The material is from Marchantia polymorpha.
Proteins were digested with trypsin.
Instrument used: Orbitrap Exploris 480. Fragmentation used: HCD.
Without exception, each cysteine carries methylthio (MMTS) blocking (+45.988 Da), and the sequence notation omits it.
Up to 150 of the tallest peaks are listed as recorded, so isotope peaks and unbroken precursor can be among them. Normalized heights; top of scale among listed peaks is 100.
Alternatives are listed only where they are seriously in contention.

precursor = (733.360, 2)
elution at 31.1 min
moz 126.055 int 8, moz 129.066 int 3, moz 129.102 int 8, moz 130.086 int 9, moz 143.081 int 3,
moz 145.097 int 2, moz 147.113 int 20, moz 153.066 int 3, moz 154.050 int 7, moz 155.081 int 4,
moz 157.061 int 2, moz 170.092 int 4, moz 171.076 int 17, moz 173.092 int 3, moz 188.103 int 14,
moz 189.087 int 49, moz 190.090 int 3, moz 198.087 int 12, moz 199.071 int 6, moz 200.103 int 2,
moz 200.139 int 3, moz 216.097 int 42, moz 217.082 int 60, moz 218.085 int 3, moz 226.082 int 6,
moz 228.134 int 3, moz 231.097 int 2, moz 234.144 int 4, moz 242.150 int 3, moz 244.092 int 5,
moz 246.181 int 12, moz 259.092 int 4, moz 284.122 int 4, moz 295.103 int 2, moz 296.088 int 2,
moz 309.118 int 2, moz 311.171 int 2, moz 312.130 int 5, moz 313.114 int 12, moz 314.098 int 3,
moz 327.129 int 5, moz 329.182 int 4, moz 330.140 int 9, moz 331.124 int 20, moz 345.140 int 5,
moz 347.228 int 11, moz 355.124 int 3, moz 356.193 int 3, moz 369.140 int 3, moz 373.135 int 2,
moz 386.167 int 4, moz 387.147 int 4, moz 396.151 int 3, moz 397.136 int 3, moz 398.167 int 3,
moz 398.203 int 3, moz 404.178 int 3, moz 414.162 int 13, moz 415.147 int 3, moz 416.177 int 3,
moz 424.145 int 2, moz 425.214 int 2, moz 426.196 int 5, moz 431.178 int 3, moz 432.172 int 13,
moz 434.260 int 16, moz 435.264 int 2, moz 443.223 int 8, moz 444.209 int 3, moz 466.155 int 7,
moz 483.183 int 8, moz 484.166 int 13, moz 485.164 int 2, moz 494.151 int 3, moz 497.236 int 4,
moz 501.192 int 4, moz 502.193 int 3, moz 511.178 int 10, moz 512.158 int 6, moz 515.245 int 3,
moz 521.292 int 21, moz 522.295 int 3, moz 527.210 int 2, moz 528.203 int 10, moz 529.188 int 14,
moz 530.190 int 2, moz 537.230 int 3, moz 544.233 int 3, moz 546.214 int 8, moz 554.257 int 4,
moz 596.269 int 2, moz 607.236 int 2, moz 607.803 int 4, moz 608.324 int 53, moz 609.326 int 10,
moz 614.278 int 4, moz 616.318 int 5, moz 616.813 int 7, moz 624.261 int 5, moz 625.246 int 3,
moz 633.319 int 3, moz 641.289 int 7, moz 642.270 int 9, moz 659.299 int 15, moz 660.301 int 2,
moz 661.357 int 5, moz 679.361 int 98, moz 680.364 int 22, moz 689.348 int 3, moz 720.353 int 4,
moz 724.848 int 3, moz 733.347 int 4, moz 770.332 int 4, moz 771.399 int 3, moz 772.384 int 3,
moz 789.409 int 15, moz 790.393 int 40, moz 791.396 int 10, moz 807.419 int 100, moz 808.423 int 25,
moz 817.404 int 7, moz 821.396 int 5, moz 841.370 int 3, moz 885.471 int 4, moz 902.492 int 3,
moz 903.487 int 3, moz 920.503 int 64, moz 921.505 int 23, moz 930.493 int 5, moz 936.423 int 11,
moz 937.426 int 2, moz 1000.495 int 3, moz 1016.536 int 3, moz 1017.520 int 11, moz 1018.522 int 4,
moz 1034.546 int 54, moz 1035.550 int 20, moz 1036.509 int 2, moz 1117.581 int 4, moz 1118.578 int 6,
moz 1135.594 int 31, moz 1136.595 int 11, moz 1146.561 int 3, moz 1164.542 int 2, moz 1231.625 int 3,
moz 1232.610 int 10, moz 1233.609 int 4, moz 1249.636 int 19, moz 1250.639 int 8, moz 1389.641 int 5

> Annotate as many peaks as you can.
147.113 (y1); 246.181 (y2); 347.228 (y3); 434.260 (y4); 521.292 (y5); 608.324 (y6); 679.361 (y7); 807.419 (y8); 920.503 (y9); 1034.546 (y10); 1135.594 (y11); 1249.636 (y12); 217.082 (b2); 331.124 (b3); 432.172 (b4); 546.214 (b5); 659.299 (b6); 129.102 (y1-H2O); 130.086 (y1-NH3); 661.357 (y7-H2O); 789.409 (y8-H2O); 790.393 (y8-NH3); 902.492 (y9-H2O); 1016.536 (y10-H2O); 1017.520 (y10-NH3); 1117.581 (y11-H2O); 1231.625 (y12-H2O); 1232.610 (y12-NH3); 616.318 (y12-H2O²⁺); 616.813 (y12-NH3²⁺); 199.071 (b2-H2O); 313.114 (b3-H2O); 314.098 (b3-NH3); 414.162 (b4-H2O); 415.147 (b4-NH3); 528.203 (b5-H2O); 529.188 (b5-NH3); 641.289 (b6-H2O); 642.270 (b6-NH3); 770.332 (b7-NH3); 841.370 (b8-NH3); 189.087 (a2); 404.178 (a4); 724.848 (precursor-NH3²⁺); 188.103 (int(NT-CO)); 198.087 (int(NT-H2O)); 200.103 (int(QA)); 200.139 (int(NL-CO)); 216.097 (int(NT)); 226.082 (int(EN-H2O)); 228.134 (int(NL)); 242.150 (int(LQ)); 244.092 (int(EN)); 311.171 (int(TNL-H2O)); 312.130 (int(NTN-H2O)); 327.129 (int(ENT-H2O)); 329.182 (int(TNL)); 330.140 (int(NTN)); 345.140 (int(ENT)); 356.193 (int(NLQ)); 443.223 (int(NTNL)); 190.090 (a2 13C); 218.085 (b2 13C); 435.264 (y4 13C); 522.295 (y5 13C); 530.190 (b5-NH3 13C); 609.326 (y6 13C); 660.301 (b6 13C); 680.364 (y7 13C); 791.396 (y8-NH3 13C); 808.423 (y8 13C); 921.505 (y9 13C); 1018.522 (y10-NH3 13C); 1035.550 (y10 13C); 1136.595 (y11 13C); 1233.609 (y12-NH3 13C); 1250.639 (y12 13C)

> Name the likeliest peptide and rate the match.
SENTNLQASSSTVK
Chance of being right: 99%
Competing matches: none in contention